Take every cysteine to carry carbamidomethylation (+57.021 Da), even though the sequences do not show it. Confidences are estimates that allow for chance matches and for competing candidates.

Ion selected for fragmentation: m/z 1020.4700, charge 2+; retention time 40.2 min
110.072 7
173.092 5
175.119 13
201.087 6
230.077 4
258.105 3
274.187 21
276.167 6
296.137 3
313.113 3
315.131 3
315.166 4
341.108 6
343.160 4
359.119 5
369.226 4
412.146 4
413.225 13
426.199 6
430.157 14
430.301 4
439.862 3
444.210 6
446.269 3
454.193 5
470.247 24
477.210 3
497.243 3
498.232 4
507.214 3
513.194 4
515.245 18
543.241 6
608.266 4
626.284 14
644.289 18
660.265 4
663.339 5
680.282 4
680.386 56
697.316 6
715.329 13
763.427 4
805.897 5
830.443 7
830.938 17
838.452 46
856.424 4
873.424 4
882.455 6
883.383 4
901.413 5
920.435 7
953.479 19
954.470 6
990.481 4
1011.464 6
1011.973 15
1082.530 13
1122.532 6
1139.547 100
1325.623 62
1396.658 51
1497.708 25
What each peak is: y1 = 175.12 | y2 = 276.17 | y3 = 413.23 | y4 = 470.25 | y6 = 680.39 | y8 = 838.45 | y9 = 953.48 | y10 = 1082.53 | y11 = 1139.55 | y12 = 1325.62 | y13 = 1396.66 | y14 = 1497.71 | y15^2 = 805.90 | y18^2 = 920.44 | b2 = 201.09 | b3 = 258.11 | b4 = 315.13 | b5 = 430.16 | b6 = 543.24 | b7 = 644.29 | b8 = 715.33 | b9 = 901.41 | y7-H2O = 763.43 | b5-H2O = 412.15 | b7-H2O = 626.28 | b8-H2O = 697.32 | a2 = 173.09 | a6 = 515.25 | precursor-H2O^2 = 1011.46 | internal GGD = 230.08 | internal GHT = 296.14 | internal GGDL = 343.16 | internal EGGD = 359.12 | imm(H) = 110.07
Top candidate: AEGGDLTAWGEDGTPLGHTR (prob. 0.99)
Mods: none
Molecular formula: C86H130N26O32
Theoretical neutral mass: 2038.9344 Da
Explained intensity: 77%
Bond coverage: 16 of 19
From protein: WD repeat-containing protein 53 (WDR53, Q7Z5U6)
Measured neutral mass: 2038.925 Da

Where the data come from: Source species: Homo sapiens. Precursor fragmentation: HCD.